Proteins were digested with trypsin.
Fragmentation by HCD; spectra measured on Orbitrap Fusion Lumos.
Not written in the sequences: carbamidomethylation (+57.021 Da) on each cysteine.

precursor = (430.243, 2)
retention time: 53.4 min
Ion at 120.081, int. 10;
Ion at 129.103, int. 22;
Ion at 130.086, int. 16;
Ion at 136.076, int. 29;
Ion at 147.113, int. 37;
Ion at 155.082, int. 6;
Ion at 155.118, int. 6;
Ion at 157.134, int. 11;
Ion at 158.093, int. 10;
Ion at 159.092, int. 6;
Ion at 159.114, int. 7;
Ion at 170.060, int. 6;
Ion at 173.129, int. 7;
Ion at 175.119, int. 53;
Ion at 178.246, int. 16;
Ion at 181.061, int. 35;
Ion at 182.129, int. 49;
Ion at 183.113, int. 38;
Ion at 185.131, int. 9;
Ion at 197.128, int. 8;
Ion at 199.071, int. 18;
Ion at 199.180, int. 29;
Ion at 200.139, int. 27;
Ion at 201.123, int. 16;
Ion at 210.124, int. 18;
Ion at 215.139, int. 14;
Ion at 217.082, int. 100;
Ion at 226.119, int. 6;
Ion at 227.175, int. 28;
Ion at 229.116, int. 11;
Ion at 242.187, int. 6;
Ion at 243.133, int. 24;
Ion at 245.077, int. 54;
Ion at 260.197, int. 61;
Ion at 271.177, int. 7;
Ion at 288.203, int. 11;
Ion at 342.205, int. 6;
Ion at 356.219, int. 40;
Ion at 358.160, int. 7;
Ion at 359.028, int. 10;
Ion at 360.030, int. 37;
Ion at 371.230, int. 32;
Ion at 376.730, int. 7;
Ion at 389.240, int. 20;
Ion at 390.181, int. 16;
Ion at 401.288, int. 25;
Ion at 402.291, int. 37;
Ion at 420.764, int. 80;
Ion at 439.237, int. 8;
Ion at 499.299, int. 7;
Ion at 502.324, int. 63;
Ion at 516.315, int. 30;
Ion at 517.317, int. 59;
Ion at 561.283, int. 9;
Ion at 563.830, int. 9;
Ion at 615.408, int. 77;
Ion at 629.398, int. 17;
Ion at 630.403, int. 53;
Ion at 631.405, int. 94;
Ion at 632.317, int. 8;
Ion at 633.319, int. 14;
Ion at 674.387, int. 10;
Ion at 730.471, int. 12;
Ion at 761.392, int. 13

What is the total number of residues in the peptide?
A total of 7 residues.

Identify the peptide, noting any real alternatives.
DELLEIK, very strong

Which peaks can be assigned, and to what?
  147.11 y(1)
  260.20 y(2)
  389.24 y(3)
  502.32 y(4)
  615.41 y(5)
  245.08 b(2)
  358.16 b(3)
  129.10 y(1)-H2O
  130.09 y(1)-NH3
  242.19 y(2)-H2O
  371.23 y(3)-H2O
  217.08 a(2)
  356.22 ELL internal

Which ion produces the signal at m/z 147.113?
The peak at m/z 147.113 belongs to y(1), i.e. the last residue (K), charge 1+.

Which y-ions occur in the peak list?
y1, y2, y3, y4 and y5.